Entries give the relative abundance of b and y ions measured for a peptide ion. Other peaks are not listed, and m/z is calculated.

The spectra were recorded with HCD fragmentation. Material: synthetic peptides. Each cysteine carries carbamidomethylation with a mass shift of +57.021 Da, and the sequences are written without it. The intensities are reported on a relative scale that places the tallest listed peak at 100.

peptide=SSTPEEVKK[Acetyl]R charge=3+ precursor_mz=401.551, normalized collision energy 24
175.071	8	b2
286.698	5	y4^2
345.224	2	y2
351.219	2	y5^2
415.740	7	y6^2
464.267	100	y7^2
473.319	4	y3
514.790	47	y8^2
558.306	10	y9^2
572.388	4	y4
701.430	6	y5
830.473	4	y6
927.526	2	y7

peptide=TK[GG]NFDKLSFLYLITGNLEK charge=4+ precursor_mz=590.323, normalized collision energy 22
147.113	3	y1
276.155	2	y2
331.179	15	y6^2
344.193	9	b2
387.721	13	y7^2
424.717	3	b6^2
444.263	3	y8^2
481.259	5	b7^2
491.258	4	b11^3
503.282	5	y4
524.775	2	b8^2
528.952	3	b12^3
560.304	34	y5
582.337	3	y10^2
598.309	5	b9^2
600.329	6	b14^3
654.851	24	b10^2
661.352	100	y6
736.383	70	b11^2
774.436	36	y7
792.925	89	b12^2
848.426	2	b6
849.467	16	b13^2
887.520	8	y8
961.510	3	b7
1050.583	3	y9
1308.695	2	b10

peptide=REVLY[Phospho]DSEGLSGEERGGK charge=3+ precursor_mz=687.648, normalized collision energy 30
147.113	6	y1
273.653	4	y5^2
366.685	11	y7^2
385.219	6	b3
410.201	49	y8^2
466.743	6	y9^2
495.254	22	y10^2
498.303	18	b4
546.299	12	y5
559.775	5	y11^2
565.232	15	b9^2
603.291	8	y12^2
675.342	4	y6
732.363	54	y7
741.333	6	b5
819.396	100	y8
856.360	31	b6
900.894	5	b15^2
932.480	16	y9
943.392	24	b7
957.915	5	b17^2
989.501	27	y10
1072.435	24	b8
1129.456	87	b9
1242.540	8	b10

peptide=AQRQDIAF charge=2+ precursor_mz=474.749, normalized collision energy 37
166.086	46	y1
200.103	3	b2
237.123	11	y2
300.148	8	b5^2
356.204	5	b3
484.263	3	b4
599.290	100	b5
712.374	18	b6
749.394	2	y6
783.411	8	b7

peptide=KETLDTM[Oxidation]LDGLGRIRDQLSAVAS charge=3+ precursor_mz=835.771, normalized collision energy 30
106.050	8	y1
177.087	16	y2
258.145	19	b2
359.193	7	b3
472.277	4	b4
532.252	29	b9^2
587.304	13	b5
675.367	6	y7
721.907	100	y14^2
779.421	17	y15^2
915.973	10	b16^2
960.004	26	y18^2
1017.518	20	y19^2
1063.498	10	b9
1074.060	14	y20^2
1115.578	13	b20^2
1124.584	51	y21^2
1165.113	11	b21^2
1189.105	31	y22^2

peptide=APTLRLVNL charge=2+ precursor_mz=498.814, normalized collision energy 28
132.102	15	y1
169.097	23	b2
246.145	37	y2
270.145	7	b3
345.213	2	y3
376.245	6	b7^2
383.229	1	b4
433.266	11	b8^2
463.295	100	y8^2
539.330	7	b5
614.398	11	y5
652.414	9	b6
727.482	17	y6
751.482	36	b7
828.530	57	y7
865.525	14	b8
925.583	9	y8

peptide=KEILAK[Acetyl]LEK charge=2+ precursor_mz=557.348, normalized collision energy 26
147.113	17	y1
258.145	18	b2
276.155	6	y2
363.231	2	b6^2
371.229	17	b3
389.239	10	y3
484.313	10	b4
555.350	6	b5
559.345	13	y4
630.382	35	y5
725.456	10	b6
743.466	47	y6
838.540	11	b7
856.550	88	y7
967.582	23	b8
985.593	100	y8